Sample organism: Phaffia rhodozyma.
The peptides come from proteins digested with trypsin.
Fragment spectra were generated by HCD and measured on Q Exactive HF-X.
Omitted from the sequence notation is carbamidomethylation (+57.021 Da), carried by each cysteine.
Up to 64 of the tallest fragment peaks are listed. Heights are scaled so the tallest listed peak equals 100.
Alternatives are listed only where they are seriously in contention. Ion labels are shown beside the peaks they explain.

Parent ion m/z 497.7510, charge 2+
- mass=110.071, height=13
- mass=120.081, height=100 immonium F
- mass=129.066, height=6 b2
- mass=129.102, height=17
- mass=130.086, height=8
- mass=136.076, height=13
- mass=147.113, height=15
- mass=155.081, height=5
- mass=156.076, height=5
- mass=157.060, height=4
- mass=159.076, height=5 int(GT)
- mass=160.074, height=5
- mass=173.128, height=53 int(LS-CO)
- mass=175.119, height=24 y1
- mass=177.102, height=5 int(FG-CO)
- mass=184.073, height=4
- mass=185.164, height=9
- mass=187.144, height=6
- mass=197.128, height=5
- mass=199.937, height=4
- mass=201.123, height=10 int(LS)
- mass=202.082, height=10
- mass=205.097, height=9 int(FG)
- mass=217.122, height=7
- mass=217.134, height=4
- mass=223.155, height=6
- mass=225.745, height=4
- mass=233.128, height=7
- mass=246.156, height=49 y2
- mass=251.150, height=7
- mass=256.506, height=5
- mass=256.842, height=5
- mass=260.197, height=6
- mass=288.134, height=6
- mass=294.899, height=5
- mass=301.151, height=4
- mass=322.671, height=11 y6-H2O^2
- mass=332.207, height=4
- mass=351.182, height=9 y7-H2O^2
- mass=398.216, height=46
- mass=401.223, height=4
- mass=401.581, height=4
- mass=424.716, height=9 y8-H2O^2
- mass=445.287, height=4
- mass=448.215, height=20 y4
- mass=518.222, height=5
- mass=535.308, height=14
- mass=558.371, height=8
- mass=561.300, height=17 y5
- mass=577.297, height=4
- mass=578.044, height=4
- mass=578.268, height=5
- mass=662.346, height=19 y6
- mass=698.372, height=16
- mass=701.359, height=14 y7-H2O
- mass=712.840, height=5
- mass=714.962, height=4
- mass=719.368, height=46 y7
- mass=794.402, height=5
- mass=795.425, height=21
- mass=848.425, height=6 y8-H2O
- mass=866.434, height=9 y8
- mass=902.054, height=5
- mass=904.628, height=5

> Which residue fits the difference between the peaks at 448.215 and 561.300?
Measured gap 113.085 versus residue mass 113.084: a match to leucine or isoleucine (L/I).

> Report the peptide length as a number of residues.
10 residues in total.

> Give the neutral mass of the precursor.
993.487 Da. Working: subtract the proton mass 1.00728 from the m/z, then multiply by 2.

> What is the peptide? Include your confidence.
GAFGTLSDAR 0.99

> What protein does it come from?
Polyadenylate-binding protein (A0A0F7ST56), residues 438 to 447.

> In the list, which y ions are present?
y1, y2, y4, y5, y6, y7 and y8.

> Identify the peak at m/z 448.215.
The signal at m/z 448.215 corresponds to y4, namely the last 4 residues (SDAR), charge 1+.

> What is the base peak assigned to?
Peak m/z 120.081 -> immonium F: the immonium ion of phenylalanine.